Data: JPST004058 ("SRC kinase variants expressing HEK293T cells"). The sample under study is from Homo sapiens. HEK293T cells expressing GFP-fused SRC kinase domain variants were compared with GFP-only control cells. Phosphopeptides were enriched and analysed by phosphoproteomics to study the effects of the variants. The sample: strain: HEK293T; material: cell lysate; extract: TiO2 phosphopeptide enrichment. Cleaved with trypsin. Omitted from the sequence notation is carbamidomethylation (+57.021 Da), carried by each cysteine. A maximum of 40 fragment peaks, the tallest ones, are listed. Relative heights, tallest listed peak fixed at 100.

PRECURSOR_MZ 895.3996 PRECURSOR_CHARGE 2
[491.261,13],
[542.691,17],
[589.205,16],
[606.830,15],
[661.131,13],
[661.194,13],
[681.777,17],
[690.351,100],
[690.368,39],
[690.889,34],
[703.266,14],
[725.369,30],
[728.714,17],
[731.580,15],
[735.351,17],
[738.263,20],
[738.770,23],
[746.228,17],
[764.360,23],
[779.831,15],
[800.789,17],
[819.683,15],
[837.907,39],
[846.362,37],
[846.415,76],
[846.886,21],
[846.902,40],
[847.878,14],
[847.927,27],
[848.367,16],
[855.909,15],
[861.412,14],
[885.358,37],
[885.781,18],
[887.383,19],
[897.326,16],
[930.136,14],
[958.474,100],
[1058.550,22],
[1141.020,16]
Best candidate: NES[+79.9663]PPQVPVYNNSHK
Chance of being right: 0.60
Next best: anything else 0.40
Observed mass: 1788.785 Da
Annotated peaks:
y12++: 690.351
parent-H3PO4++: 846.415
y7+: 861.412
y8+: 958.474